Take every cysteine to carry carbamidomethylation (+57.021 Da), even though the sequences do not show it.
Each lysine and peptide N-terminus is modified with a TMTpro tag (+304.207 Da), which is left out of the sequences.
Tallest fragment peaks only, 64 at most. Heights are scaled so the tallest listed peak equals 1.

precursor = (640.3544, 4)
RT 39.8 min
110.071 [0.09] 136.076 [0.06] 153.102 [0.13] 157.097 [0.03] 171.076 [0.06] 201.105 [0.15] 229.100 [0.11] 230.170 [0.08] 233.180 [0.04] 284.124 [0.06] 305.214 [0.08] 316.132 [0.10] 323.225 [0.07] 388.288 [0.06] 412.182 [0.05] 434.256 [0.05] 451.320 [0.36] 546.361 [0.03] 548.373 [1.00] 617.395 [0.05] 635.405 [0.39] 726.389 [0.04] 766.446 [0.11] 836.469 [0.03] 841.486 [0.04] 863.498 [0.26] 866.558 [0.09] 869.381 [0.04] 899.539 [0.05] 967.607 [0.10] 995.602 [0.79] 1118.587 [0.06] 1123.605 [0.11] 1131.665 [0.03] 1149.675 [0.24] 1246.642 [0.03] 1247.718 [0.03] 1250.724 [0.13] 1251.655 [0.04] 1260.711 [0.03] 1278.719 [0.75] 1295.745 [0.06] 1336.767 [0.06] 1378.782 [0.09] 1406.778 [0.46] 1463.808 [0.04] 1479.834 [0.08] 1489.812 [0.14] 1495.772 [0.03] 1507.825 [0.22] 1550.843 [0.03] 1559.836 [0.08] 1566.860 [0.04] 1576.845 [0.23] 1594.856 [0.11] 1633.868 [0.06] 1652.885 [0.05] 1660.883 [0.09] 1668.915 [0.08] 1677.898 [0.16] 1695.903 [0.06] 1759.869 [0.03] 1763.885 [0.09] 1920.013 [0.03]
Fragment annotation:
y1	451.320
y2	548.373
y3	635.405
y4	766.446
y5	863.498
b1	434.256
b2	866.558
b3	995.602
b5	1149.675
b6	1278.719
b7	1406.778
b8	1507.825
b9	1594.856
b10	1695.903
y3-H2O	617.395
b5-H2O	1131.665
b6-H2O	1260.711
b8-H2O	1489.812
b9-H2O	1576.845
b10-H2O	1677.898
a3	967.607
a6	1250.724
a7	1378.782
a8	1479.834
a9	1566.860
PM-CO internal	201.105
PM internal	229.100
EPG internal	284.124
PMS internal	316.132
PGEQ internal	412.182
tag ion	305.214
Top candidate: EKEPGEQTSTPMSPK (confidence 99%)
Formula: C92[13C]21H187N21[15N]6O36S; Intensity explained: 78%; Bonds covered: 13 of 14; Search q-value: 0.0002; Observed mass: 2557.388 Da; Residues whose order the peaks leave open: P4-G5

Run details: Organism of origin: Rattus norvegicus. Sample details: material: hippocampus; time: young adult (8 weeks old at start); tmt mix: ethanol gavage and water gavage rats; fraction: 24. Proteins were cut into peptides with trypsin. The measurements were made on Q Exactive HF.